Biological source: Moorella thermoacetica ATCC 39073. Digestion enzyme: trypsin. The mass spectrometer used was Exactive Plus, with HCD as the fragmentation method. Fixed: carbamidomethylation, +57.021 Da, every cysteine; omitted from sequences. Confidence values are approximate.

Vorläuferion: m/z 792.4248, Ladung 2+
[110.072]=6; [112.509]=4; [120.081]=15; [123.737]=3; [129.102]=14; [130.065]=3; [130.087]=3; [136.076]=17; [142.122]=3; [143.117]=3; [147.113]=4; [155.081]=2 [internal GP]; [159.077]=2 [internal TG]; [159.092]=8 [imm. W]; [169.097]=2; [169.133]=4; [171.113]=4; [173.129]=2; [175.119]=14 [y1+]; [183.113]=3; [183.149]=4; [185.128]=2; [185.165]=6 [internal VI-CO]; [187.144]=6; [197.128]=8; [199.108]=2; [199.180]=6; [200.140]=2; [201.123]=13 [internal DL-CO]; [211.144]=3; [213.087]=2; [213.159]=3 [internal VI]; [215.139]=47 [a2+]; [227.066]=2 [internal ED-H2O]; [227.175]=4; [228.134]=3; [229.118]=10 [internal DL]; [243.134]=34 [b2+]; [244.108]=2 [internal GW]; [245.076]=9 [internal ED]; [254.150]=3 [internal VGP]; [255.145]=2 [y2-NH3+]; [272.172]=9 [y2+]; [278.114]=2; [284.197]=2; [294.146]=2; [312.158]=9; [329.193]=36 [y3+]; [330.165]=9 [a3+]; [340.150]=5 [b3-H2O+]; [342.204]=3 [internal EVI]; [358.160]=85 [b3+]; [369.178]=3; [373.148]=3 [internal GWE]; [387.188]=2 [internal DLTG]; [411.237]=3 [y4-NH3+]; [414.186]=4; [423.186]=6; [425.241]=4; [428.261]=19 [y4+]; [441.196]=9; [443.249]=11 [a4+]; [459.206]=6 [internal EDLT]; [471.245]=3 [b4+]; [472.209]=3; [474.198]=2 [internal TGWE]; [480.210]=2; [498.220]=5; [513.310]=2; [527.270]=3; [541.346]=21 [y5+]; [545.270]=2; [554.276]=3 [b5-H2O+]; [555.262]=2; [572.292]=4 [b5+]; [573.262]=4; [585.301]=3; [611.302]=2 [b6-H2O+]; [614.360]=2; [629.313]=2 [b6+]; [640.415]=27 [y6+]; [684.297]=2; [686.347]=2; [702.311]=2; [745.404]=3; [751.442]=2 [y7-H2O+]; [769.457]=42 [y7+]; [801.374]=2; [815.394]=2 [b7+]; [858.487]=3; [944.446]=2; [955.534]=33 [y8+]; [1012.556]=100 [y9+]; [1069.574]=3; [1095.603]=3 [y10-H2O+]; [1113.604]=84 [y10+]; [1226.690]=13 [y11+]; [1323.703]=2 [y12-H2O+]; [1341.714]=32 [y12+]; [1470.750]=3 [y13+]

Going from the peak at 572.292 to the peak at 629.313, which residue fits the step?
The spacing comes out at 57.021. That corresponds to glycine (G), residue mass 57.021.

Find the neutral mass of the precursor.
Mass (neutral) 1582.835 Da, computed as (m/z − 1.00728) × 2.

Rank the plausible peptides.
LEDLTGWEVIVGPR [0.99]

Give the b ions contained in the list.
b2, b3, b4, b5, b6 and b7.

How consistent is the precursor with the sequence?
m/z calculated: 792.4250. Resulting error: -0.3 ppm.